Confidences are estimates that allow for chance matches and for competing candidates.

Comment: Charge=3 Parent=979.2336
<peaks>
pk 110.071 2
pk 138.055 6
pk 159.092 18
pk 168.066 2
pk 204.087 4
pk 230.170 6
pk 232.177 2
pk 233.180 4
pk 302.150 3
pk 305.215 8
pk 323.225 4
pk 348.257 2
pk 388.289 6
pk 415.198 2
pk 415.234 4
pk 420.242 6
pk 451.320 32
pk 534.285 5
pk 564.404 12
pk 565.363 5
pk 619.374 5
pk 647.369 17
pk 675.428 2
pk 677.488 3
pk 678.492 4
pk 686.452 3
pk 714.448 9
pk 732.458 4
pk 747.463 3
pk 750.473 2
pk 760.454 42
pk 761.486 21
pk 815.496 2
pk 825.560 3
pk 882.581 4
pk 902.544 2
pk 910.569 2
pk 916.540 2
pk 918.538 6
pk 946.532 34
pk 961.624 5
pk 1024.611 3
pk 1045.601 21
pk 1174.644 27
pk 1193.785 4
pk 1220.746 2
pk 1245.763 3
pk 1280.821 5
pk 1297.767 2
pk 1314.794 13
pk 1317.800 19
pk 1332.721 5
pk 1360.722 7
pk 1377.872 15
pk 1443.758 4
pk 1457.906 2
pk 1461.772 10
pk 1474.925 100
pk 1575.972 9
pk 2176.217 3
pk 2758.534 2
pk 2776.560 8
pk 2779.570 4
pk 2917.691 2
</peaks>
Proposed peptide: [TMTpro]-DNLLWVEWTPPSK[TMTpro]PVNK[TMTpro] - 99%
PTMs: a TMTpro tag on the N-terminus, a TMTpro tag on K13 and a TMTpro tag on K17; Elemental formula: C119[13C]21H218N26[15N]6O35; Monoisotopic mass: 2934.6789 Da; Precursor mass error: +0.0 ppm; Bonds covered: 15 of 16; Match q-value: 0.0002; Organism: Rattus norvegicus; Observed mass: 2934.679 Da
Assignments:
159.09: immonium W
305.22: cleaved tag
415.20: int(WVE)
420.24: b1
451.32: y1
534.29: b2
565.36: y2
619.37: a3
647.37: b3
714.45: int(PPSK[TMTpro])
732.46: a4
760.45: b4
761.49: y4
910.57: int(PPSK[TMTpro]PV)
918.54: a5
946.53: b5
1045.60: b6
1174.64: b7
1193.79: y5
1280.82: y6
1332.72: a8
1360.72: b8
1377.87: y7
1443.76: b9-H2O
1457.91: y8-NH3
1461.77: b9
1474.93: y8
1575.97: y9

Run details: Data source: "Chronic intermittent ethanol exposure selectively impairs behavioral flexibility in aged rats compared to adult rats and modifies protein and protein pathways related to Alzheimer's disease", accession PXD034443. Species sampled: Rattus norvegicus. Sample conditions: material: hippocampus; time: aged (70 weeks old at start); tmt mix: ethanol gavage and water gavage rats; fraction: 14. Protease for the digest: trypsin. Data were collected on Q Exactive HF.